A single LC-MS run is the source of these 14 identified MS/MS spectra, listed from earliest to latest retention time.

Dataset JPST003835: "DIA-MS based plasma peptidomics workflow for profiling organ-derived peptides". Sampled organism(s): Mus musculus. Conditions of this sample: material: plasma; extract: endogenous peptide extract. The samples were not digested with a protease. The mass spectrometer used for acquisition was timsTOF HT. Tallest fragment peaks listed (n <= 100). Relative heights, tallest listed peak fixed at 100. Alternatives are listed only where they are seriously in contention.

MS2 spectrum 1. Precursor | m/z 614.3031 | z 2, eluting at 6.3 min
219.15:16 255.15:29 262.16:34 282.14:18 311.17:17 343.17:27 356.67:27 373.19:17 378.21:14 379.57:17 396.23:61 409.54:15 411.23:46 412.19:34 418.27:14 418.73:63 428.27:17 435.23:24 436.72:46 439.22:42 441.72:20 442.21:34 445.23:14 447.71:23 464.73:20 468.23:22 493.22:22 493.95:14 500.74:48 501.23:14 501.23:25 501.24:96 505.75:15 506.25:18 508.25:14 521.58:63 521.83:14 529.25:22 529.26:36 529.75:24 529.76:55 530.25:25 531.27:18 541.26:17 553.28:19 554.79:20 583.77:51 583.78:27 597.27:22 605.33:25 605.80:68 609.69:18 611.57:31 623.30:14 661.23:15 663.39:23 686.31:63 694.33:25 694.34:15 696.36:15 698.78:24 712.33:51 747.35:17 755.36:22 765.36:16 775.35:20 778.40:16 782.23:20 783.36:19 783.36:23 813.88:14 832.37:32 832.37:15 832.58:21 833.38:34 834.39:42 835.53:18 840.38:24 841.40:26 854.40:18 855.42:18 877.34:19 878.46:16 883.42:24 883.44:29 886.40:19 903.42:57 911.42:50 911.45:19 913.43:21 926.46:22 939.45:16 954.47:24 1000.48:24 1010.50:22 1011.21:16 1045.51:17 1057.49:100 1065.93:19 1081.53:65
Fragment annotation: b5-H2O+ (378.21), b5+ (396.23), b6-H2O+ (435.23), b10++ (441.72), b11-H2O++ (468.23), y11++ (500.74), b12++ (505.75), y12++ (529.25), y12++ M+1 (529.75), b13++ (541.26), prec-NH3++ (605.80), b8+ (696.36), y8+ (775.35), y9+ (832.37), y10-NH3+ (886.40), y10+ (903.42), y11+ (1000.48), b12+ (1010.50), y12+ (1057.49), b13+ (1081.53)
Putative IDs:
1. AVGPAGKDGEAGAQ | confident, 99%
Modifications: none
Formula: C50H82N16O20
Calculated monoisotopic mass: 1226.5891 Da
Error: +2.0 ppm
Backbone bonds with an ion: 9 of 13
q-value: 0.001
Protein match: Collagen alpha-1(I) chain (Col1a1, P11087)
Observed mass: 1226.592 Da

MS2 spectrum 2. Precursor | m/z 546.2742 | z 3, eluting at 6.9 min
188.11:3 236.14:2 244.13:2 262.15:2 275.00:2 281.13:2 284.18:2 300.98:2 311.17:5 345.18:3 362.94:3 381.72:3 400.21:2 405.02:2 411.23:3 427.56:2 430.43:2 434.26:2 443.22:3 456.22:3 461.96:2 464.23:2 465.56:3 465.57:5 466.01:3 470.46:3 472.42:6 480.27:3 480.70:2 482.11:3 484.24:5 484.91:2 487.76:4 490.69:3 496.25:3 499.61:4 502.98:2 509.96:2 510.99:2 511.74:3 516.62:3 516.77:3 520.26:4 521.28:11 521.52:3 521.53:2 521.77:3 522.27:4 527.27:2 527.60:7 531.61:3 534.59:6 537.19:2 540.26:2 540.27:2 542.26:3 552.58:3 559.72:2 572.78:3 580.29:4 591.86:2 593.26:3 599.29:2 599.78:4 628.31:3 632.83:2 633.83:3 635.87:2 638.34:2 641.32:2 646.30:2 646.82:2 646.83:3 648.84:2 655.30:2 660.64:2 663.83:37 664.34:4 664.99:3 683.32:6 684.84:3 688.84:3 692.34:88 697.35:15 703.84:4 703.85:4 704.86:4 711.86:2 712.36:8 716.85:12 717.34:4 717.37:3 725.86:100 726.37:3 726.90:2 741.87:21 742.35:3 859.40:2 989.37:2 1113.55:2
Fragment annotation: b3-H2O+ (236.14), y3+ (244.13), b4+ (311.17), y4+ (345.18), y17+++ (527.27), prec-H2O+++ (540.27), y11-H2O++ (542.26), b14++ (646.82), y14-NH3++ (655.30), y14++ (663.83), y15-H2O++ (683.32), b15-NH3++ (688.84), y15++ (692.34), b15++ (697.35), b16-H2O++ (716.85), b16-NH3++ (717.34), b16++ (725.86), y16++ (741.87), y9+ (859.40)
Putative IDs:
1. GPVGPAGKNGDRGETGPA | fairly confident, 90%
Modifications: none
Formula: C67H109N23O25
Calculated monoisotopic mass: 1635.7965 Da
Error: +2.6 ppm
Backbone bonds with an ion: 8 of 17
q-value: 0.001
Protein match: Collagen alpha-1(I) chain (Col1a1, P11087)
Observed mass: 1635.801 Da

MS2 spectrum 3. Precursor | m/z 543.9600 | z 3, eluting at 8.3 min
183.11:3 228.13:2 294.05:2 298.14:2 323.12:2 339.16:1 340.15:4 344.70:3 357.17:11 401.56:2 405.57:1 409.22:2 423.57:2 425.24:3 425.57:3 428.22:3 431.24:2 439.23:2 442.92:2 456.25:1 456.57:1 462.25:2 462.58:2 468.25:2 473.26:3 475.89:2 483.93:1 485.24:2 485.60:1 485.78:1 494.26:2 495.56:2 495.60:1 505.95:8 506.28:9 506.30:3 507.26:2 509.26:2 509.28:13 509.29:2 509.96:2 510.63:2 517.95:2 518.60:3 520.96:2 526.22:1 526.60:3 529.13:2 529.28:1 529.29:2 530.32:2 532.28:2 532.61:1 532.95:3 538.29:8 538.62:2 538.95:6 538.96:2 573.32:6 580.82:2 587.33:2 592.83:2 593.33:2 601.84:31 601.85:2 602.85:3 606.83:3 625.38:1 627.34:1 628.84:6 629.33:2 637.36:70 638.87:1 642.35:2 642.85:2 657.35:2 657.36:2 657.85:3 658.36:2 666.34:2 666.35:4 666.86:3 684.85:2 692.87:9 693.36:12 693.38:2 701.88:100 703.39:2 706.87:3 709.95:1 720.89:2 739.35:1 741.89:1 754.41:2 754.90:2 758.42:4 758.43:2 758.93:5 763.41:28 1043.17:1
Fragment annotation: b2+ (228.13), b3-H2O+ (339.16), b3-NH3+ (340.15), y6++ (344.70), b3+ (357.17), y7++ (409.22), y12+++ (425.24), y12+++ M+1 (425.57), b4+ (428.22), y4+ (431.24), y13+++ (468.25), y8++ (473.26), b5+ (485.24), y14+++ (505.95), y14+++ M+1 (506.28), prec-NH3+++ (538.29), y10++ (573.32), y5+ (587.33), y11-H2O++ (592.83), y11-NH3++ (593.33), y11++ (601.84), b12-NH3++ (627.34), y12-NH3++ (628.84), y12++ (637.36), b13++ (692.87), y13-NH3++ (693.36), y13++ (701.88), y14++ (758.42)
Putative IDs:
1. NLEAGSLKETRANRA | confident, 99%
Modifications: none
Formula: C66H116N24O24
Calculated monoisotopic mass: 1628.8594 Da
Error: -0.8 ppm
Backbone bonds with an ion: 11 of 14
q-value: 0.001
Protein match: Fibrillin-1 (Fbn1, Q61554)
Observed mass: 1628.858 Da

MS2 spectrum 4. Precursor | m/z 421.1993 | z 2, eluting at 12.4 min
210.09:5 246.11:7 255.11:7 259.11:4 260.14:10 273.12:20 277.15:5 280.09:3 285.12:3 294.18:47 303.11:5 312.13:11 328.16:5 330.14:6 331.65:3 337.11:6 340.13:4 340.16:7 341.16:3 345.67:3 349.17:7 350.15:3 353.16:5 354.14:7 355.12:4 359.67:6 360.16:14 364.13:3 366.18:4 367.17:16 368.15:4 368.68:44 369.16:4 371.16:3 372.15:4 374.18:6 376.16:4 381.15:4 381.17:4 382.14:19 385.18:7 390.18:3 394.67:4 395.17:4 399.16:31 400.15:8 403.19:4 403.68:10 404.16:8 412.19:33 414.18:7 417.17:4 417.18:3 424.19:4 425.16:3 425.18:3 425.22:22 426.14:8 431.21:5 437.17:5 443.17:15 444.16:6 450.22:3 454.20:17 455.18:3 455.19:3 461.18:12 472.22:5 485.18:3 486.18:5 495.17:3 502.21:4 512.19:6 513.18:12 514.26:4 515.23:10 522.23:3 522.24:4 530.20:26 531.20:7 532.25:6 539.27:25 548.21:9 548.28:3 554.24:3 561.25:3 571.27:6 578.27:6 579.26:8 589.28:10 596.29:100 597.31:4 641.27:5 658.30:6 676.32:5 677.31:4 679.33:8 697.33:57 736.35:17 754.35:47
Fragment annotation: b3+ (246.11), internal TGN-H2O (255.11), internal MK (260.14), internal TGN (273.12), y2-NH3+ (277.15), b4-H2O+ (285.12), y2+ (294.18), internal GNM (303.11), b7-NH3++ (330.14), y6-H2O++ (340.16), y6++ (349.17), y7-H2O++ (368.68), y7-NH3++ (369.16), internal NMK (374.18), b5-H2O+ (399.16), b5-NH3+ (400.15), internal TGNM (404.16), prec-H2O++ (412.19), b5+ (417.17), y3+ (425.22), internal GNMK (431.21), y4-NH3+ (522.24), b6-H2O+ (530.20), y4+ (539.27), b6+ (548.21), y5-NH3+ (579.26), y5+ (596.29), b7-H2O+ (658.30), b7+ (676.32), y6-H2O+ (679.33), y6+ (697.33), y7-H2O+ (736.35), y7+ (754.35)
Putative IDs:
1. SGTGNMKF | confident, 99%
Modifications: none
Formula: C35H56N10O12S
Calculated monoisotopic mass: 840.3800 Da
Error: +4.8 ppm
Backbone bonds with an ion: 7 of 7
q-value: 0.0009
Observed mass: 840.384 Da

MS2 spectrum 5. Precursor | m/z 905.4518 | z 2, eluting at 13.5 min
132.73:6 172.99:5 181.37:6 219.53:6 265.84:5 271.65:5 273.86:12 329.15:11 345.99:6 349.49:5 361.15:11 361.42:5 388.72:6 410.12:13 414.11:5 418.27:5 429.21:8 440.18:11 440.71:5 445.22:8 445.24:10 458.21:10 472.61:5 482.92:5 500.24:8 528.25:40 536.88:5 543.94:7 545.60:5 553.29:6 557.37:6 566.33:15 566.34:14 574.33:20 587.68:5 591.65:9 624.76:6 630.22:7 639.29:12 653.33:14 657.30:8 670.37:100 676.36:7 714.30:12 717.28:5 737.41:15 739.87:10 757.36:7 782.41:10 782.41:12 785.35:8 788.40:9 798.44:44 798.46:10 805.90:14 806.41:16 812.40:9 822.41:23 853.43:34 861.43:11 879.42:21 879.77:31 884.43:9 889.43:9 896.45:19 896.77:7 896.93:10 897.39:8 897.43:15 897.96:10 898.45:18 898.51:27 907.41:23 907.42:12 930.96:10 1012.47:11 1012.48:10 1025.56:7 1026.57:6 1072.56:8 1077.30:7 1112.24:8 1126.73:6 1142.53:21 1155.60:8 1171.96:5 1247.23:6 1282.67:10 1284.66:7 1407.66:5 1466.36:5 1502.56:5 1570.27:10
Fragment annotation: b3+ (329.15), b4-NH3+ (440.18), y4+ (445.24), a5+ (500.24), b5+ (528.25), y6+ (670.37), b7+ (785.35), b14++ (788.40), y7+ (798.44), y14++ (805.90), y14++ M+1 (806.41), y15-NH3++ (861.43), prec-H2O++ (896.45), prec-NH3++ (896.93), prec-NH3++ M+1 (897.43), b9+ (1012.47), y9+ (1025.56), y11+ (1282.67)
Putative IDs:
1. AQEQAQEQVQPKPLES | confident, 99%
Modifications: none
Formula: C76H124N22O29
Calculated monoisotopic mass: 1808.8905 Da
Error: -0.8 ppm
Backbone bonds with an ion: 8 of 15
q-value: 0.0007
Protein match: Apolipoprotein A-IV (Apoa4, P06728)
Observed mass: 1808.889 Da

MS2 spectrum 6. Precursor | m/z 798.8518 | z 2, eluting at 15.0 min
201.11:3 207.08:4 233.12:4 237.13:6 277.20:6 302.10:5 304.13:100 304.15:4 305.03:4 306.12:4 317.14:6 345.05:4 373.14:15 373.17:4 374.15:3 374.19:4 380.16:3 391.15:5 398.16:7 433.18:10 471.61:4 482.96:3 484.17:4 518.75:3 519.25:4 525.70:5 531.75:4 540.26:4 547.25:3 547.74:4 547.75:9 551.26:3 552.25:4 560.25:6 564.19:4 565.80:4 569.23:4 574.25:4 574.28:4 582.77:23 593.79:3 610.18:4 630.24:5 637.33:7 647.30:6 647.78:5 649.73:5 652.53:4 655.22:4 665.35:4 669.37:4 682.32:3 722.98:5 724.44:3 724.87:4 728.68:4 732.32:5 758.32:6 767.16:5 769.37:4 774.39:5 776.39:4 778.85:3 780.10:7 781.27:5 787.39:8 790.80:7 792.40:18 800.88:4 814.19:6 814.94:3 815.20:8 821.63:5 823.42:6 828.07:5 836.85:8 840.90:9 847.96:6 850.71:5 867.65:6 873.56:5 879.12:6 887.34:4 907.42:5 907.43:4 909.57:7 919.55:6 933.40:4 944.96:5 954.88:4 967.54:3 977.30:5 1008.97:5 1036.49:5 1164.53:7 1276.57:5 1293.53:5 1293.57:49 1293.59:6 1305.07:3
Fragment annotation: y2+ (207.08), b2+ (237.13), internal DEG (302.10), y3+ (304.13), internal QDE (373.14), y4+ (433.18), b9++ (518.75), b9++ M+1 (519.25), b10++ (547.25), b5+ (551.26), b11-NH3++ (574.25), b11++ (582.77), b12++ (647.30), b7-H2O+ (774.39), b7+ (792.40), b8+ (907.43), b11+ (1164.53), b12+ (1293.57)
Putative IDs:
1. HVQEGLQDEGAEPMG | confident, 99%
Modifications: none
Formula: C65H101N19O26S
Calculated monoisotopic mass: 1595.6886 Da
Error: +0.3 ppm
Backbone bonds with an ion: 9 of 14
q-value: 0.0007
Protein match: Ezrin (Ezr, P26040)
Observed mass: 1595.689 Da

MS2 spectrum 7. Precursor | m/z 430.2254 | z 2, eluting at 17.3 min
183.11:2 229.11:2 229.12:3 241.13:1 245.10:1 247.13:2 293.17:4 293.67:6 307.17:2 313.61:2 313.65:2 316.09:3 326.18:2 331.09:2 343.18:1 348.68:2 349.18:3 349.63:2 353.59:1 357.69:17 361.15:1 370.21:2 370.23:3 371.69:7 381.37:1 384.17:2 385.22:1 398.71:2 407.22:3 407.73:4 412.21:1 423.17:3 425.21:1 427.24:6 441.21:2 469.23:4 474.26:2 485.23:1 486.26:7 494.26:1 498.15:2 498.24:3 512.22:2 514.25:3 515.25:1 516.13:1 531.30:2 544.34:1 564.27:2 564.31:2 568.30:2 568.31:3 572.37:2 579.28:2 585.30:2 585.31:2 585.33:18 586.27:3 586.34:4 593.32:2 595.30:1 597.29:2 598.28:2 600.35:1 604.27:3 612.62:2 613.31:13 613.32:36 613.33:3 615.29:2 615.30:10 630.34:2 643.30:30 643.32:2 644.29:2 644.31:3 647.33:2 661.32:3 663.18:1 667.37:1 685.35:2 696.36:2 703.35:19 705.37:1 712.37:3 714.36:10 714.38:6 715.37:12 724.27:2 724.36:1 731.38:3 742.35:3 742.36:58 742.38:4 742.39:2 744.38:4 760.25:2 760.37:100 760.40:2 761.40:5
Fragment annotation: y2+ (247.13), b6++ (307.17), b4+ (370.23), b7++ (371.69), b5+ (427.24), a6+ (585.33), b6-H2O+ (595.30), b6+ (613.32), y6+ (703.35), a7+ (714.36), b7-H2O+ (724.36), b7+ (742.36), y7+ (760.37)
Putative IDs:
1. VGGRGWEV | confident, 98%
Modifications: none
Formula: C38H58N12O11
Calculated monoisotopic mass: 858.4348 Da
Error: +1.7 ppm
Backbone bonds with an ion: 6 of 7
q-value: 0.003
Protein match: Starch-binding domain-containing protein 1 (Stbd1, Q8C7E7)
Observed mass: 858.436 Da

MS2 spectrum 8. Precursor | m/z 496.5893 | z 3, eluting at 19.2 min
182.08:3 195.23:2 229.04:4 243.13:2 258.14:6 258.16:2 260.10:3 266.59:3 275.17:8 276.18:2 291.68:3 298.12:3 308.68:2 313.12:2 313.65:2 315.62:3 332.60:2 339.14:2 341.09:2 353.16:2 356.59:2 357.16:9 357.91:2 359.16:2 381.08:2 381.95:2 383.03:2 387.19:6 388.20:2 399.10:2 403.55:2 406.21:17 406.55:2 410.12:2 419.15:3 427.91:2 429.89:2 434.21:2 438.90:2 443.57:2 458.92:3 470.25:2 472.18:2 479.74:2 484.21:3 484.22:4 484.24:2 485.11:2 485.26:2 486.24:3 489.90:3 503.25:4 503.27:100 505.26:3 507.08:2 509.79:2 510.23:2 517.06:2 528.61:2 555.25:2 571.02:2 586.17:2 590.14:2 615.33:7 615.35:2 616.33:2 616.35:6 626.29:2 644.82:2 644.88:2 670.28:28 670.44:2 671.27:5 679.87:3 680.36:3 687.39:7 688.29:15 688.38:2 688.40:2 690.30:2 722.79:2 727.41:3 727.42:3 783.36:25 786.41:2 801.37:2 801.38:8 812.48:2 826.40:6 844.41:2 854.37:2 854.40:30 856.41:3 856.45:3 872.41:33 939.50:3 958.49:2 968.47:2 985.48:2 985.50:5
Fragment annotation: y2-NH3+ (258.14), y2+ (275.17), y5++ (308.68), y3-H2O+ (388.20), y3+ (406.21), b4-H2O+ (484.21), b9-H2O++ (484.24), y9-NH3++ (485.26), y4-NH3+ (486.24), y4+ (503.27), b5-H2O+ (555.25), y11++ (615.33), y5+ (616.35), b6-H2O+ (670.28), b6-NH3+ (671.27), y12++ (679.87), y6+ (687.39), b6+ (688.29), b7-H2O+ (783.36), b7+ (801.38), b8-H2O+ (854.40), b8+ (872.41), b9-NH3+ (968.47), b9+ (985.50)
Putative IDs:
1. EESRADIAIPMQK | confident, 99%
Modifications: none
Formula: C62H106N18O22S
Calculated monoisotopic mass: 1486.7450 Da
Error: +0.7 ppm
Backbone bonds with an ion: 8 of 12
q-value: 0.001
Observed mass: 1486.746 Da

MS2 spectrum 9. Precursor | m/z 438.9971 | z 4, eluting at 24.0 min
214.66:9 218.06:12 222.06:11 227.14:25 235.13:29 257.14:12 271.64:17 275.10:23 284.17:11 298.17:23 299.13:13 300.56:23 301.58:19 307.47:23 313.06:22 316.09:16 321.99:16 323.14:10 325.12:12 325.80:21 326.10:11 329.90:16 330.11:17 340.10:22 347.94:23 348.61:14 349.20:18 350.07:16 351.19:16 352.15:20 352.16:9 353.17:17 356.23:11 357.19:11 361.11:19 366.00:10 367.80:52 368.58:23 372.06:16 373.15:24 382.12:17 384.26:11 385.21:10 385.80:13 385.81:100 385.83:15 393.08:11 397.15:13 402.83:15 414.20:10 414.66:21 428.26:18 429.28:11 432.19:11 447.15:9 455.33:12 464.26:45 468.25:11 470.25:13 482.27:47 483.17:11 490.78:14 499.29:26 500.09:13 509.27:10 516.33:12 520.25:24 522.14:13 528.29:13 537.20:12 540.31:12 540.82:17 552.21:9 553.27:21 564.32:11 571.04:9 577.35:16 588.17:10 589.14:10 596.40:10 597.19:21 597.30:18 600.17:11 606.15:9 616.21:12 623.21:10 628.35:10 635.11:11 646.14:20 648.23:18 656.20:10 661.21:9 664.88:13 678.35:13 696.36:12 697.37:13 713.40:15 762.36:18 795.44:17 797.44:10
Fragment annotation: y2+ (284.17), b3-H2O+ (299.13), b4+ (414.20), y4-H2O+ (464.26), y4+ (482.27), y9++ (490.78), b5-H2O+ (509.27), y10++ (540.31), y5+ (597.30), y6-H2O+ (678.35), y6+ (696.36), y7+ (795.44)
Putative IDs:
1. TQSPIFVGKVVDPTHK | fairly confident, 90%
Modifications: none
Formula: C80H129N21O23
Calculated monoisotopic mass: 1751.9570 Da
Error: +1.3 ppm
Backbone bonds with an ion: 8 of 15
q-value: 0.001
Observed mass: 1751.959 Da

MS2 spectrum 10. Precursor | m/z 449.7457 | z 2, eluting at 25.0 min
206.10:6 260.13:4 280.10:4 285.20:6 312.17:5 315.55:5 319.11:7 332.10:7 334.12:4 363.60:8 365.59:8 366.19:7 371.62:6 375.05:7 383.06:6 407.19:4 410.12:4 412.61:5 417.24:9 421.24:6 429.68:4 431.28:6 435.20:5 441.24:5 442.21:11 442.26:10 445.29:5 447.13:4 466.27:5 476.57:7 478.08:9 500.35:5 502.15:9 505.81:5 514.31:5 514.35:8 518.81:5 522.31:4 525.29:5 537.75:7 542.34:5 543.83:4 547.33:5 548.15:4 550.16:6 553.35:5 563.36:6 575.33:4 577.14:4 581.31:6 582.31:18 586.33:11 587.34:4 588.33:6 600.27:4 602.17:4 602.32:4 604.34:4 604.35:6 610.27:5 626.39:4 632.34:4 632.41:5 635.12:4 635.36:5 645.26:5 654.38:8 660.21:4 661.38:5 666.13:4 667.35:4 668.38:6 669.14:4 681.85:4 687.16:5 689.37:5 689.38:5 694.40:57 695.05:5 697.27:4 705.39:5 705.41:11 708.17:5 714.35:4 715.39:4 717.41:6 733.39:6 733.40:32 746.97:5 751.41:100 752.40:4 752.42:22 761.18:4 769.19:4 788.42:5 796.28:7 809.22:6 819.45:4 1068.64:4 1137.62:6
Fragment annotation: internal TGT (260.13), y4-H2O+ (407.19), b5+ (575.33), y5+ (581.31), b6+ (632.34), y6+ (694.40), a7+ (705.41), b7-H2O+ (715.39), b7+ (733.40), y7+ (751.41)
Putative IDs:
1. FGIRTGTF | confident, 99%
Modifications: none
Formula: C42H63N11O11
Calculated monoisotopic mass: 897.4709 Da
Error: +6.7 ppm
Backbone bonds with an ion: 6 of 7
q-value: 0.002
Protein match: E3 ubiquitin-protein ligase RNF103 (Rnf103, Q9R1W3)
Observed mass: 897.477 Da

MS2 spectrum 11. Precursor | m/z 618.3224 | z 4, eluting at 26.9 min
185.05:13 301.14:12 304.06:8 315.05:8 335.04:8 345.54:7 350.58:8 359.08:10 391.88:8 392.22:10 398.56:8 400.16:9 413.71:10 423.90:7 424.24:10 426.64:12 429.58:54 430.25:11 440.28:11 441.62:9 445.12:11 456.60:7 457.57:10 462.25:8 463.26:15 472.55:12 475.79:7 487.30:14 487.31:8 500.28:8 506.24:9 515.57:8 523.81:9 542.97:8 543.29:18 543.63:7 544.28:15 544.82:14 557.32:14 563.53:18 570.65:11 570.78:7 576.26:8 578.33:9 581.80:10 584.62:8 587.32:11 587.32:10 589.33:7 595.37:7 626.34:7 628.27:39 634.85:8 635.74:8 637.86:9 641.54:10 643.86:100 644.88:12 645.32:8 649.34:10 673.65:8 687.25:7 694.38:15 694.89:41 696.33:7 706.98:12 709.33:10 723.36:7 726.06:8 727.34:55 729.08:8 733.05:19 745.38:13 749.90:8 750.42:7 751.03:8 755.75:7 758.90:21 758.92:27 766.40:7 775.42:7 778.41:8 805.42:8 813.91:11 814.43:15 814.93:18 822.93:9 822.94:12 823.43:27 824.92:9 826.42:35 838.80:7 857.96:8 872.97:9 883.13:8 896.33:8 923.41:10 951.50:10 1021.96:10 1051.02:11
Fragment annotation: b3+ (400.16), b7++ (413.71), y12+++ (429.58), y13+++ (463.26), y9++ (487.30), y10++ (544.82), b5+ (628.27), y12-H2O++ (634.85), y12++ (643.86), y13++ (694.38), b6-H2O+ (709.33), b6+ (727.34), y14-H2O++ (749.90), y14++ (758.90), y15-NH3++ (814.43), y15-NH3++ M+1 (814.93), y15++ (822.94), b7+ (826.42)
Putative IDs:
1. DHFLDVVQETPTDVGKARSSRI | fairly confident, 90%
Modifications: none
Formula: C106H172N32O36
Calculated monoisotopic mass: 2469.2612 Da
Error: -0.3 ppm
Backbone bonds with an ion: 9 of 21
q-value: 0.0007
Protein match: Sushi, von Willebrand factor type A, EGF and pentraxin domain-containing protein 1 (Svep1, A2AVA0)
Observed mass: 2469.260 Da

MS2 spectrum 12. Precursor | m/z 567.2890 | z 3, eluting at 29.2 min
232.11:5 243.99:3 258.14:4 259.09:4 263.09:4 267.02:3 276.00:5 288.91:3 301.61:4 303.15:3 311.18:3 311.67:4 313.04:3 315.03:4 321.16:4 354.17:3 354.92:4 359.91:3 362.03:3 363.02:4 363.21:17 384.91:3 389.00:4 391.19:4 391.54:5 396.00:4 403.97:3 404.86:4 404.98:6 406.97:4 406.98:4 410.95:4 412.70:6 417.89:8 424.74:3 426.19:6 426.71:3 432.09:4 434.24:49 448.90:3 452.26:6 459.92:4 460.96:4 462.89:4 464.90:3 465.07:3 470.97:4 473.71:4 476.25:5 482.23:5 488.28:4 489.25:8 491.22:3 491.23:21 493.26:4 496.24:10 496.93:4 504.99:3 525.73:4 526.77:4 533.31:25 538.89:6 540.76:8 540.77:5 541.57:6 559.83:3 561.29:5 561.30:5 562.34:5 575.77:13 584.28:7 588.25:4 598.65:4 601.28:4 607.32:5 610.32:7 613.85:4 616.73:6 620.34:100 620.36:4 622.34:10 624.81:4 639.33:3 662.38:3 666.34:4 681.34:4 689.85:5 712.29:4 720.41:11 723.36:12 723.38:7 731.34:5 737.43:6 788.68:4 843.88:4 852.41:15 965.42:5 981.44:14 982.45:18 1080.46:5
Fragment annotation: internal SVA (258.14), internal EE (259.09), internal ACK (303.15), y3+ (363.21), y8++ (424.74), b8++ (426.71), y4+ (434.24), b9-H2O++ (482.23), y9++ (489.25), b9++ (491.23), b4+ (496.24), y5+ (533.31), b10++ (540.76), prec-H2O+++ (561.29), b11-NH3++ (575.77), b11++ (584.28), y6+ (620.34), b12-H2O++ (624.81), b6+ (666.34), b7+ (723.36), b8+ (852.41), b9+ (981.44)
Putative IDs:
1. LMHNLGGEEVSVACKL | confident, 99%
Modifications: none
Formula: C72H122N20O23S2
Calculated monoisotopic mass: 1698.8433 Da
Error: +1.1 ppm
Backbone bonds with an ion: 9 of 15
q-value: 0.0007
Protein match: Alpha-2-HS-glycoprotein (Ahsg, P29699)
Observed mass: 1698.845 Da

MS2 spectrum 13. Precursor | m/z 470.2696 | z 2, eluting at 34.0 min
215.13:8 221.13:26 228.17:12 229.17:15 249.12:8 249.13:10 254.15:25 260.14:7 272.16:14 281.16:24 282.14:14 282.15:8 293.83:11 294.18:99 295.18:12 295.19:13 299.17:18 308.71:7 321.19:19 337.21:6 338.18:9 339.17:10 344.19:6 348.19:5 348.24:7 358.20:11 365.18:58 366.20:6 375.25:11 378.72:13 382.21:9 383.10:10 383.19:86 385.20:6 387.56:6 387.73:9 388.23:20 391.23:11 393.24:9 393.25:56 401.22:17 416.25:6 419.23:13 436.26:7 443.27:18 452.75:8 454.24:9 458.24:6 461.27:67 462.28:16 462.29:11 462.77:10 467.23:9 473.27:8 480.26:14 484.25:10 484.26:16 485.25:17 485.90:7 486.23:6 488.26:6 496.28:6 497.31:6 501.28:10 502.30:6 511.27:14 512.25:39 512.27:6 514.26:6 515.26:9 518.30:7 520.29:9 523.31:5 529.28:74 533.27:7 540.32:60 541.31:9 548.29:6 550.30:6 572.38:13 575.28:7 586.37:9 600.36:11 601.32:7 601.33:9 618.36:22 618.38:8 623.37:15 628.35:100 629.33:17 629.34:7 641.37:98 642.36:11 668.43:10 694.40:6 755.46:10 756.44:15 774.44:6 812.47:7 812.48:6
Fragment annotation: internal GIT-H2O (254.15), internal GIT (272.16), b3-H2O+ (281.16), b3-NH3+ (282.15), y2+ (294.18), b3+ (299.17), internal TFV (348.19), b7-H2O++ (378.72), b4-H2O+ (382.21), b4-NH3+ (383.19), b7++ (387.73), y3+ (393.25), internal GITF (419.23), prec-H2O++ (461.27), b5-H2O+ (529.28), y4+ (540.32), b6-H2O+ (628.35), b6-NH3+ (629.33), y5+ (641.37), b7-H2O+ (756.44), b7+ (774.44)
Putative IDs:
1. QGITFVKF | confident, 99%
Modifications: none
Formula: C46H70N10O11
Calculated monoisotopic mass: 938.5226 Da
Error: +2.2 ppm
Backbone bonds with an ion: 5 of 7
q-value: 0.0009
Protein match: Thioredoxin domain-containing protein 5 (Txndc5, Q91W90)
Observed mass: 938.525 Da

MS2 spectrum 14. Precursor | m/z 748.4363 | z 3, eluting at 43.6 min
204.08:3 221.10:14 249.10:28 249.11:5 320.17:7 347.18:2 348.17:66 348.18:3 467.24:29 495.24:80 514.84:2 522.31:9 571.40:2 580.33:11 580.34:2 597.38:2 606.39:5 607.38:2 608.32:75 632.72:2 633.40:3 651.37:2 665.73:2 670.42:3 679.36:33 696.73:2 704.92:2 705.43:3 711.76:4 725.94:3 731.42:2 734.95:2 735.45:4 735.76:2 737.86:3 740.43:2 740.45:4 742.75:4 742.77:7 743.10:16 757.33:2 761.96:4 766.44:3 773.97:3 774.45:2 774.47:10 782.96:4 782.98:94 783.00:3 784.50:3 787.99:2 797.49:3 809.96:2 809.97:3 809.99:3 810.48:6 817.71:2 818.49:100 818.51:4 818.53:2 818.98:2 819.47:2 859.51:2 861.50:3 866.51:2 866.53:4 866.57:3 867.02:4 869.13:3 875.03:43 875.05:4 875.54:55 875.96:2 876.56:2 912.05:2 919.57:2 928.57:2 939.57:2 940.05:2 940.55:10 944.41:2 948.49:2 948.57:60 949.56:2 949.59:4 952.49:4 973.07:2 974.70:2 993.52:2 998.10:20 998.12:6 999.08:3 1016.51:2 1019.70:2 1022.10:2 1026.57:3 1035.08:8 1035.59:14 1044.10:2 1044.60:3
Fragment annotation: a2+ (221.10), b2+ (249.10), a3+ (320.17), b3+ (348.17), a4+ (467.24), b4+ (495.24), a5+ (580.33), y10-H2O++ (597.38), y10++ (606.39), b5+ (608.32), y16+++ (632.72), y11++ (670.42), b6+ (679.36), y12-NH3++ (725.94), prec-NH3+++ (742.77), prec-NH3+++ M+1 (743.10), y13-H2O++ (773.97), y13-NH3++ (774.47), y13++ (782.98), y14-NH3++ (809.97), y14++ (818.49), y15-NH3++ (866.51), y15++ (875.03), y15++ M+1 (875.54), y16-H2O++ (939.57), y16-NH3++ (940.05), y16++ (948.57), y17++ (998.10), b18-NH3++ (1026.57), b18++ (1035.08), b18++ M+1 (1035.59)
Putative IDs:
1. (pyro)-QHVFLAPQQALSLLQRVRR | fairly confident, 90%
Modifications: cyclisation to pyroglutamate on the N-terminus
Formula: C101H167N33O25
Calculated monoisotopic mass: 2242.2811 Da
Error: +2.7 ppm
Backbone bonds with an ion: 8 of 18
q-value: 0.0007
Protein match: Prothrombin (F2, P19221)
Observed mass: 2242.287 Da